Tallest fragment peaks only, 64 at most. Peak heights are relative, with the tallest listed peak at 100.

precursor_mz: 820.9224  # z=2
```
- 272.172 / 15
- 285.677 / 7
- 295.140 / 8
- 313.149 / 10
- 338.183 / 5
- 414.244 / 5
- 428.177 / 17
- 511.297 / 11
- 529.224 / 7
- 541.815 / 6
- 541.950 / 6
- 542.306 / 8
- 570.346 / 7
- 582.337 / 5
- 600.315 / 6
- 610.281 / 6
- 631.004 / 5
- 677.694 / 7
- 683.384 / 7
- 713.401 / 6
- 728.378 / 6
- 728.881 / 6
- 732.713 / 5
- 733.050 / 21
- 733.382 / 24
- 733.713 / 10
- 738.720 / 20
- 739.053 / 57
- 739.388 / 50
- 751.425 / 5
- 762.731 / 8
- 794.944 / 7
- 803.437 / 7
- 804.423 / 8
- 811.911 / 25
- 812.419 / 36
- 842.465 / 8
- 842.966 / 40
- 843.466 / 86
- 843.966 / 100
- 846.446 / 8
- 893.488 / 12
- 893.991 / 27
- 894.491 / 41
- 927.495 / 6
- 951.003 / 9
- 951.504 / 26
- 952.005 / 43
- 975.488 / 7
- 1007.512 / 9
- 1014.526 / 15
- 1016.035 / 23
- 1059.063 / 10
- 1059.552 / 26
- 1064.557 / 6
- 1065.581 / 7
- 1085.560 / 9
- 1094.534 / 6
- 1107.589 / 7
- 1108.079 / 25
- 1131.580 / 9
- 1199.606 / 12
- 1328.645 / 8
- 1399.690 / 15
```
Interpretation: QLAENASDVLYVYR
Reliability: high
Competing matches: -
Chemical formula: C73H113N19O24
Calculated mass: 1639.8206 Da
Error: +5.9 ppm
Matched intensity: 14%
Backbone bonds with an ion: 9 of 13
Protein: histidine kinase (MXAN_0195, Q1DFU6)
Protein positions: 338-351
Species: Myxococcus xanthus
Neutral mass: 1639.830 Da
Peak annotations:
ion	m/z
y2	338.18
y4	600.32
y5	713.40
y7	927.50
y8	1014.53
y9	1085.56
y10	1199.61
y11	1328.65
y12	1399.69
b6-NH3	610.28
precursor-H2O++	811.91
precursor-H2O++ isotope	812.42

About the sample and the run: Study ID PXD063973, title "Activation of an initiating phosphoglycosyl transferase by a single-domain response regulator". Sample from Myxococcus xanthus DK 1622. The sample: strain: DK1622 background; material: cells. Proteolytic enzyme: trypsin. Mass spectrometer: Orbitrap Exploris 480. Fragmentation method: HCD.